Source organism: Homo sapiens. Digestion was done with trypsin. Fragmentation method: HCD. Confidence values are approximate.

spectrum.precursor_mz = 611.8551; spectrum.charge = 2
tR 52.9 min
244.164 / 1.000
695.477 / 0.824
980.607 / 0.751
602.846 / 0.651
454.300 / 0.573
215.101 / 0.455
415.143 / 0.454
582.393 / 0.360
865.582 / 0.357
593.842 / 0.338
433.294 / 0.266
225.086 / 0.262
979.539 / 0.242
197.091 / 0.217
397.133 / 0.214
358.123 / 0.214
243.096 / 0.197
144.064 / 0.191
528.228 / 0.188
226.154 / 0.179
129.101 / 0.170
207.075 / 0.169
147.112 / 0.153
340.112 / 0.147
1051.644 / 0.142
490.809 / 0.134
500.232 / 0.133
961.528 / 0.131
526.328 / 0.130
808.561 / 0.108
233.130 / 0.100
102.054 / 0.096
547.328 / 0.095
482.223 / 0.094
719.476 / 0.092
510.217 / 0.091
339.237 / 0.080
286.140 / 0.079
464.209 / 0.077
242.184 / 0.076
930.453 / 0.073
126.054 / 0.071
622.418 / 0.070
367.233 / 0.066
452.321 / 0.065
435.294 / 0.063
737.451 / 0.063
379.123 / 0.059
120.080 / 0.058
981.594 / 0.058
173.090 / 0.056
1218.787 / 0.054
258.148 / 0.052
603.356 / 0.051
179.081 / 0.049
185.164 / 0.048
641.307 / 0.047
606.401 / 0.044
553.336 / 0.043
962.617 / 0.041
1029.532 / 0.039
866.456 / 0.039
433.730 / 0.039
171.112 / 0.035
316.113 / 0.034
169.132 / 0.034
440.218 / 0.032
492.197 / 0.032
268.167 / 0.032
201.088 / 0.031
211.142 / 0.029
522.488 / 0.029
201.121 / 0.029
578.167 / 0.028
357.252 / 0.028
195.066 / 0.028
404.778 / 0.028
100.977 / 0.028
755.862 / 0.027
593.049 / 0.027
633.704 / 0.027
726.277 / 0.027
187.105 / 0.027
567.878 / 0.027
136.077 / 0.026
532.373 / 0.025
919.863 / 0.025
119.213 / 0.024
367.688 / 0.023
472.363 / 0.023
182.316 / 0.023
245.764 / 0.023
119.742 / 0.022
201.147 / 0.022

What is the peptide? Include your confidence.
(ac)-EADGILKPLPK
How sure: very high, 99%
Alternatives: none close

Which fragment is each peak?
102.054 is imm(E), 129.101 is y1-H2O, 144.064 is a1, 147.112 is y1, 171.112 is int. GI, 211.142 is int. PL, 215.101 is a2, 225.086 is b2-H2O, 226.154 is y2-H2O, 242.184 is int. LK, 243.096 is b2, 244.164 is y2, 286.140 is int. DGI, 339.237 is y3-H2O, 340.112 is b3-H2O, 358.123 is b3, 397.133 is b4-H2O, 415.143 is b4, 433.294 is y8++, 433.730 is b8++, 452.321 is int. ILKP, 454.300 is y4, 490.809 is y9++, 500.232 is a5, 510.217 is b5-H2O, 526.328 is y10++, 528.228 is b5, 582.393 is y5, 602.846 is precursor-H2O++, 641.307 is b6, 695.477 is y6, 808.561 is y7, 865.582 is y8, 866.456 is b8, 961.528 is b9-H2O, 979.539 is b9, 980.607 is y9, 1051.644 is y10